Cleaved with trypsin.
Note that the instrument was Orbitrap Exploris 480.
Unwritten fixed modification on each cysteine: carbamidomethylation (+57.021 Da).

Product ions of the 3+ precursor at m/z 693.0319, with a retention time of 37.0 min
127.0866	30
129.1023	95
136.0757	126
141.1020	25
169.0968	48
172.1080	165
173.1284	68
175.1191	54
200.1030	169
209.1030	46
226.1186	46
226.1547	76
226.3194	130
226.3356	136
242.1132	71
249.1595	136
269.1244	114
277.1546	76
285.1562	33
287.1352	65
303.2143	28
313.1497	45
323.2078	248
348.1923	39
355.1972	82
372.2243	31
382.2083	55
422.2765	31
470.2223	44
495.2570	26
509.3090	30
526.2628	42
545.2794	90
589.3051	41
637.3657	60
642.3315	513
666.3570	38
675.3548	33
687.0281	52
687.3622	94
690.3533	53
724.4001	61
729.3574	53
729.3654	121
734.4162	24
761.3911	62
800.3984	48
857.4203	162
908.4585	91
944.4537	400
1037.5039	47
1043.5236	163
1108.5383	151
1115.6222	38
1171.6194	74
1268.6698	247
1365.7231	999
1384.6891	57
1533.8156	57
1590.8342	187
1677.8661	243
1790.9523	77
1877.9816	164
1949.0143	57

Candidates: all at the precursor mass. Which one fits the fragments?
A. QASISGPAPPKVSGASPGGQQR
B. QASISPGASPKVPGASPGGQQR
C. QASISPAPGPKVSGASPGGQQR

QASISGPAPPKVSGASPGGQQR (A).

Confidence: very strong, 99%
What each peak is: int(PA-28) 141.10, int(PA) 169.10, a2 172.11, y1 175.12, b2 200.10, int(GPA) 226.12, int(PK) 226.15, int(SGP) 242.11, b3-18 269.12, b3 287.14, int(SGPA) 313.15, int(PPK) 323.21, int(ISGP) 355.20, int(KVSG) 372.22, b4-18 382.21, int(PPKV) 422.28, b5-17 470.22, int(PPKVS) 509.31, b6-18 526.26, y5 545.28, y6 642.33, b15-17(2+) 666.36, p-18(3+) 687.03, p-17(3+) 687.36, y7 729.37, y8 800.40, y9 857.42, y10 944.45, y11 1043.52, b12-18 1115.62, y12 1171.62, y13 1268.67, y14 1365.72, y16 1533.82, y17 1590.83, y18 1677.87, y19 1790.95, y20 1877.98, y21 1949.01
Another precursor seems to contribute: YLAEFATGNDRK [z=2] - b2 277.15, y2 303.21, b3 348.19, y5 589.31, y6 690.35, y7 761.39, y8 908.46, y9 1037.50, y10 1108.54